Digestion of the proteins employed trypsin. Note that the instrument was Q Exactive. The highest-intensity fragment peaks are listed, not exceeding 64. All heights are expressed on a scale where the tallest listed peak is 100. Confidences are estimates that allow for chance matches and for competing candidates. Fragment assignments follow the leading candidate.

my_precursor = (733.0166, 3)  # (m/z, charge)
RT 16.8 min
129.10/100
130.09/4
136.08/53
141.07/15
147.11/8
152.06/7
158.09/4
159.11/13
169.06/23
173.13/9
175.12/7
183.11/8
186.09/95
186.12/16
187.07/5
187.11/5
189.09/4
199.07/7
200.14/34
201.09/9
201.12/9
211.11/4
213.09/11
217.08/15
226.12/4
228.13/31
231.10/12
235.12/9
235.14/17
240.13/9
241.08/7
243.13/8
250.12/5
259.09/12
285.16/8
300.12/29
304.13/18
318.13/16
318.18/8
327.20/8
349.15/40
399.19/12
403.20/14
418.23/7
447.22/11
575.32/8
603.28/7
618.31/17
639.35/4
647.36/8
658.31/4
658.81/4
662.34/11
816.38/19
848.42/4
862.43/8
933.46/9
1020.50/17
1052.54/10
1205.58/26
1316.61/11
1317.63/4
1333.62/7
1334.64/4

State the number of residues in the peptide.
21 residues in total.

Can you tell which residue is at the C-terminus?
Lysine, K.

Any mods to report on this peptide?
No, there is none to report.

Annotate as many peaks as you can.
147.11 -> y1 +K; 318.18 -> y3 +GN; 447.22 -> y4 +E; 575.32 -> y5 +K; 662.34 -> y6 +S; 862.43 -> y8 +EA; 933.46 -> y9 +A; 1020.50 -> y10 +S; 1205.58 -> y12 +GQ; 603.28 -> y12++; 1333.62 -> y13 +Q; 186.09 -> b2 +AN; 349.15 -> b3 +Y; 129.10 -> y1-H2O; 130.09 -> y1-NH3; 1316.61 -> y13-NH3; 658.31 -> y13-H2O++; 658.81 -> y13-NH3++; 169.06 -> b2-NH3; 1317.63 -> b13-H2O; 158.09 -> a2; 285.16 -> internal VQG; 300.12 -> internal SET-H2O; 318.13 -> internal SET; 136.08 -> imm. Y

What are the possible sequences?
{"ANYVSETVQGQSAEASKEGNK": 0.99}